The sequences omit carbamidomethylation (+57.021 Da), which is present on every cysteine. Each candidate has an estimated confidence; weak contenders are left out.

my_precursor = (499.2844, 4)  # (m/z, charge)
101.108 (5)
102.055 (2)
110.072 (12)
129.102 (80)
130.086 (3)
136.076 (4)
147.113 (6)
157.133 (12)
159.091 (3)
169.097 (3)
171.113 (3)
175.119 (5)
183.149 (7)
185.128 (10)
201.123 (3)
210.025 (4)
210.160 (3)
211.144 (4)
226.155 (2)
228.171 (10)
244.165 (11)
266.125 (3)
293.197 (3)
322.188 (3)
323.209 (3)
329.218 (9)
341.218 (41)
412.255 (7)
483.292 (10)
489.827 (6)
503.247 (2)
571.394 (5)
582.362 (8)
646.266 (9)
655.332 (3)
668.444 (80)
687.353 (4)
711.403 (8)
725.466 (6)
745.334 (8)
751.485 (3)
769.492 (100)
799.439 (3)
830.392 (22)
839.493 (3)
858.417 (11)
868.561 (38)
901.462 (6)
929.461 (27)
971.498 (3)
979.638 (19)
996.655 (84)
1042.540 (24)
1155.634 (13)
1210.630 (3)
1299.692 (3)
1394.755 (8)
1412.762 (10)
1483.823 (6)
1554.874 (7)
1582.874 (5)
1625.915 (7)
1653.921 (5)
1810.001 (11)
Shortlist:
* ALHQQHDVLLKEVAAPPK | 0.99
Molecular formula: C90H148N26O25 | Calculated mass: 1993.1109 Da | Precursor mass error: -1.2 ppm | Matched intensity: 45% | Protein's organism: Acanthamoeba castellanii | Neutral mass: 1993.108 Da
Ions assigned:
| m/z | ion |
|---|---|
| 101.108 | imm K |
| 102.055 | imm E |
| 110.072 | imm H |
| 129.102 | y(1)-18 |
| 130.086 | y(1)-17 |
| 147.113 | y(1) |
| 157.133 | a(2) |
| 171.113 | y(3)^2 |
| 185.128 | b(2) |
| 226.155 | y(2)-18 |
| 244.165 | y(2) |
| 322.188 | b(3) |
| 323.209 | y(3)-18 |
| 341.218 | y(3) |
| 412.255 | y(4) |
| 483.292 | y(5) |
| 582.362 | y(6) |
| 711.403 | y(7) |
| 830.392 | b(7) |
| 839.493 | y(8) |
| 901.462 | a(8) |
| 929.461 | b(8) |
| 1042.540 | b(9) |
| 1155.634 | b(10) |
| 1394.755 | b(12)-18 |
| 1412.762 | b(12) |
| 1554.874 | a(14) |
| 1582.874 | b(14) |
| 1625.915 | a(15) |
| 1653.921 | b(15) |
| 1810.001 | y(16) |

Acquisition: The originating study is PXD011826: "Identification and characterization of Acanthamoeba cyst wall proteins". Source species: Acanthamoeba castellanii str. Neff. Recorded for this sample: strain: Neff; material: purified mature cyst walls. Proteins were digested with trypsin.